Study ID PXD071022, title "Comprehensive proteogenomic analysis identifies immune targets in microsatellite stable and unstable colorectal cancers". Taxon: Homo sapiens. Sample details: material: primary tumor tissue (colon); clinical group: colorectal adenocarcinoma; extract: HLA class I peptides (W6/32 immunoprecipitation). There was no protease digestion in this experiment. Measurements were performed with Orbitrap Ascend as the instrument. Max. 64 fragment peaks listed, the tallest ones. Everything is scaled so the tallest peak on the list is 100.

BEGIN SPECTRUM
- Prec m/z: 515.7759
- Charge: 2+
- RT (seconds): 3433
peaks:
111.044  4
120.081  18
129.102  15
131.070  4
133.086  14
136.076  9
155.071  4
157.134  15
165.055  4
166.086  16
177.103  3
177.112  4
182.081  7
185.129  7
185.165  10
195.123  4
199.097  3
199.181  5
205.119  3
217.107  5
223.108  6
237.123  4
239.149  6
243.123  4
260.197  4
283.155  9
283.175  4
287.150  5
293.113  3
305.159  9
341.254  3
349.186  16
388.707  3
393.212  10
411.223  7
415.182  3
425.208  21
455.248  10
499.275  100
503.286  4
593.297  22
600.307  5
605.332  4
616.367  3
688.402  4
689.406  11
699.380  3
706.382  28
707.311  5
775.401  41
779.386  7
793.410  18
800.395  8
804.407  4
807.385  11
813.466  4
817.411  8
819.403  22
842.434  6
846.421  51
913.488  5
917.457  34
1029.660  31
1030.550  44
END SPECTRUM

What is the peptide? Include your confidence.
LADDLNEKI
Estimated confidence: confident

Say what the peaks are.
| m/z | ion |
|---|---|
| 260.197 | y2 +KI |
| 503.286 | y4 +NE |
| 616.367 | y5 +L |
| 846.421 | y7 +DD |
| 917.457 | y8 +A |
| 185.129 | b2 +LA |
| 415.182 | b4 +DD |
| 157.134 | a2 |
Apparently also in the isolation window: RMHPALSAF [z=2] - y1 166.086, y2 237.123, b3 425.208, b5 593.297, y6 605.332, b6 706.382, b7 793.410